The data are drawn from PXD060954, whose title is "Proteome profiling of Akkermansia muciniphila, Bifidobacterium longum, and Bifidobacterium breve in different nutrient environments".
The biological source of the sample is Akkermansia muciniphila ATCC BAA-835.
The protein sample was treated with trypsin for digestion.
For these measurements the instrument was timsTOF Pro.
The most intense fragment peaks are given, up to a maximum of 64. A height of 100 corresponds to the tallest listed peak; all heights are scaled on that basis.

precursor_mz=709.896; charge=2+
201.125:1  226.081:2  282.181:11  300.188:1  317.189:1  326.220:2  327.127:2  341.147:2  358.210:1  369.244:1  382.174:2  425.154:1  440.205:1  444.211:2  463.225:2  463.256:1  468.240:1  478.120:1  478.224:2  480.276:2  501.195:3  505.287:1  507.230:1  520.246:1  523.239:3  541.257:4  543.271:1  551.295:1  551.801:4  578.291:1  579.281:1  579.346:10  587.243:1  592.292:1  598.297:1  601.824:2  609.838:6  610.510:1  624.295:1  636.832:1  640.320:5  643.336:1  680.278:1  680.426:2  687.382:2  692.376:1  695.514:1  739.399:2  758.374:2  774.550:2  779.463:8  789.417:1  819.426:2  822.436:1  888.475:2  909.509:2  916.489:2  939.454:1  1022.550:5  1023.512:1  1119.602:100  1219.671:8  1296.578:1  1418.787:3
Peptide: VTVPNETVVYLGK
Confidence in the match: high
Molecular formula: C65H107N15O20 | Bonds covered: 6 of 12 | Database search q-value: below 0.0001 | Protein's organism: Akkermansia muciniphila | Measured neutral mass: 1417.777 Da | Order taken from the database: V1-T2, N5-E6, T7-V8, Y10-K13
Labelled peaks:
mz,ion
480.276,y(4)
579.346,y(5)
779.463,y(7)
1022.550,y(9)
1119.602,y(10)
609.838,y(11)^2
201.125,b(2)
300.188,b(3)
640.320,b(6)
463.256,y(4)-NH3
551.295,y(10)-H2O^2
551.801,y(10)-NH3^2
282.181,b(3)-H2O
822.436,b(8)-H2O
1418.787,prec
341.147,PNE internal
444.211,NETV internal
541.257,PNETV internal